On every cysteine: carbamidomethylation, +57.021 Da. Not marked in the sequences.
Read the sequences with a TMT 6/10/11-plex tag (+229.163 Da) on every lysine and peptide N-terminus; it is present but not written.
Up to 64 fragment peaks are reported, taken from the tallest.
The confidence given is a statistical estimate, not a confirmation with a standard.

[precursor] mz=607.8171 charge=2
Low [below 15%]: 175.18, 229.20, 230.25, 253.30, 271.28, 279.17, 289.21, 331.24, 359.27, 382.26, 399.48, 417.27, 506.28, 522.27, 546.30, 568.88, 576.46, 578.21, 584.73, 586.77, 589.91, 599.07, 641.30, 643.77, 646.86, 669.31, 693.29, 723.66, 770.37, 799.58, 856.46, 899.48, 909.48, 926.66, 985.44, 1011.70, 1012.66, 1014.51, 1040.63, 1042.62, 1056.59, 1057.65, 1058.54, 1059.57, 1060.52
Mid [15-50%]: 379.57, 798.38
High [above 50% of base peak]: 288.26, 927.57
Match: EYFEELR, 99%
Elemental formula: C53[13C]4H84N11[15N]O17
Calculated monoisotopic mass: 1213.6182 Da
Precursor mass error: +1.2 ppm
Intensity explained: 72%
Cleavages seen: 6 of 6
From protein: Glycylpeptide N-tetradecanoyltransferase (PAPYR_2788, A0ABQ8UR11)
Location: 384-390
Measured neutral mass: 1213.620 Da
Order taken from the database: none
Assignments: [(175.18, "y1"), (271.28, "y2-NH3"), (288.26, "y2"), (331.24, "a1"), (359.27, "b1"), (417.27, "y3"), (522.27, "b2"), (599.07, "parent-H2O++"), (669.31, "b3"), (693.29, "y5"), (770.37, "a4"), (798.38, "b4"), (799.58, "b4 isotope"), (856.46, "y6"), (899.48, "a5"), (909.48, "b5-H2O"), (927.57, "b5"), (1040.63, "b6")]

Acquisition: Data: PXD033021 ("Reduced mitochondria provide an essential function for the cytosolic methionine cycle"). Biological source: Paratrimastix pyriformis. Sample details: material: cells; tmt channels: differential centrifugation subcellular fractions (LOPIT). Enzyme used for proteolysis: trypsin. Acquired on Orbitrap Fusion with CID. Fragment masses are of low resolution, good to about 0.5 m/z.